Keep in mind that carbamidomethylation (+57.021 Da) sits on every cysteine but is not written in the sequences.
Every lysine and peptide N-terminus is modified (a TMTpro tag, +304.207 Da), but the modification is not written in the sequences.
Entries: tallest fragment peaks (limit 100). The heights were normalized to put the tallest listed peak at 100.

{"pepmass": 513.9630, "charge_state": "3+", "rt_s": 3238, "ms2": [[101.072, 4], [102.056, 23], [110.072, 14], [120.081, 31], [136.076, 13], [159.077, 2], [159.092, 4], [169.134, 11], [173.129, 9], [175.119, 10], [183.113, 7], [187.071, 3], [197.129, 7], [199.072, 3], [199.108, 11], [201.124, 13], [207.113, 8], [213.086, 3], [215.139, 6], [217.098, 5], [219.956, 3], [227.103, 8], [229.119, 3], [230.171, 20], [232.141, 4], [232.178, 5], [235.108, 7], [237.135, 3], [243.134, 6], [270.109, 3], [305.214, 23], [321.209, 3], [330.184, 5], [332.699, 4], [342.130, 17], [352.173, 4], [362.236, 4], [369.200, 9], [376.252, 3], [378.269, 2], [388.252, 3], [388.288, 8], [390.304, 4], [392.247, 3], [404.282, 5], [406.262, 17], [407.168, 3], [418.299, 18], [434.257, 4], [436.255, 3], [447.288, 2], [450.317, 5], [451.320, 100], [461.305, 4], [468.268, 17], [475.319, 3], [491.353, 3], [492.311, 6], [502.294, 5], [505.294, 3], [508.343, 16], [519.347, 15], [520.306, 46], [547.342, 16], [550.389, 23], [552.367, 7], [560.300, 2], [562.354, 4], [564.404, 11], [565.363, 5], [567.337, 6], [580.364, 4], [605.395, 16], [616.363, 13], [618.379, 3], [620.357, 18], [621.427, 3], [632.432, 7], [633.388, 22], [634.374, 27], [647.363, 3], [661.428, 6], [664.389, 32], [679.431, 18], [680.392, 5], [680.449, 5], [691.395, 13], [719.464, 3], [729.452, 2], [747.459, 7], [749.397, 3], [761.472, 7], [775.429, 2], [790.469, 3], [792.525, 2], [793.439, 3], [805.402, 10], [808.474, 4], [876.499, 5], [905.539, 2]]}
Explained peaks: 175.119 = y(1); 232.141 = y(2); 369.200 = y(3); 468.268 = y(4); 567.337 = y(5); 664.389 = y(6); 332.699 = y(6)^2; 793.439 = y(7); 418.299 = b(1); 547.342 = b(2); 634.374 = b(3); 747.459 = b(4); 876.499 = b(5); 352.173 = y(3)-NH3; 647.363 = y(6)-NH3; 775.429 = y(7)-H2O; 616.363 = b(3)-H2O; 729.452 = b(4)-H2O; 390.304 = a(1); 519.347 = a(2); 719.464 = a(4); 102.056 = immonium E; 110.072 = immonium H; 305.214 = whole tag
Hits:
* IESLEPVVHGR	99%
PTMs: only the fixed ones; Calculated monoisotopic mass: 1538.8741 Da; Precursor error: -4.5 ppm; Matched intensity: 28%; Cleavages seen: 10 of 10; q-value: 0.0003; Precursor neutral mass: 1538.867 Da; Order not fixed by the main ion series: none

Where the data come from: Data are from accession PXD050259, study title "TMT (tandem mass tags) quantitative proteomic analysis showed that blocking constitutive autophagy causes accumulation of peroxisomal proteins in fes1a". Species sampled: Arabidopsis thaliana. Experimental condition: material: seedlings; medium: MS solid medium. Proteolytic enzyme: trypsin. Precursors were fragmented using HCD; instrument: Q Exactive HF.